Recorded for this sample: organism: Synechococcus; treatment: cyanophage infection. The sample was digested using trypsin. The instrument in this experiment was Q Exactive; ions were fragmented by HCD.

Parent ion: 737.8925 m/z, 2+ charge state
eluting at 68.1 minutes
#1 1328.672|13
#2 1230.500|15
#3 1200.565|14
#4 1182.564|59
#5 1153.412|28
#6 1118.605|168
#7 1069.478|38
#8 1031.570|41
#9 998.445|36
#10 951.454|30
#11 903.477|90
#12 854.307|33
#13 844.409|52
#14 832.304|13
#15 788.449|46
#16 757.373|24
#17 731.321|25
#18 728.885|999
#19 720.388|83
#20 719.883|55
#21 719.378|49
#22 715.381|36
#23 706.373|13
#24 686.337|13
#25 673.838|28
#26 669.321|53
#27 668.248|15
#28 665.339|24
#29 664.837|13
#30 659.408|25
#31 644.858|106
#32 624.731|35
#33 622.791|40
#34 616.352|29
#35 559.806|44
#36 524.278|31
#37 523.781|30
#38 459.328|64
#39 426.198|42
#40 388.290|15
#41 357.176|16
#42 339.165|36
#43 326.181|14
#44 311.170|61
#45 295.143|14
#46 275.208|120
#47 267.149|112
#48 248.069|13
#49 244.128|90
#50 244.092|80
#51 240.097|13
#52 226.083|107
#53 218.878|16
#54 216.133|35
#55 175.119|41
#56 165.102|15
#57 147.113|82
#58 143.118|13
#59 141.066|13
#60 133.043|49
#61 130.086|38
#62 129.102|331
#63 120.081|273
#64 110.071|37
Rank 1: E[Carbamidomethyl]GISKDEAEALKK (65%); [Carbamidomethyl]-EGISKDEAEALKK (25%)
The fragments leave the site open.
Observed mass: 1473.770 Da
Peak identities, assuming the first: y1-H2O (129.102), y1-NH3 (130.086), y1 (147.113), internal SK (216.133), b2-H2O (226.083), b2 (244.092), internal KD (244.128), y2 (275.208), b3-H2O (339.165), b3 (357.176), y3 (388.290), b4-H2O (426.198), y4 (459.328), y10++ (559.806), y11++ (616.352), y12++ (644.858), y6 (659.408), b12++ (664.837), b6-H2O (669.321), prec-H2O++ (728.885), y7 (788.449), y8 (903.477), b9-H2O (998.445), y9 (1031.570), b10-H2O (1069.478), y10 (1118.605), b11-H2O (1182.564), b11 (1200.565), b12 (1328.672)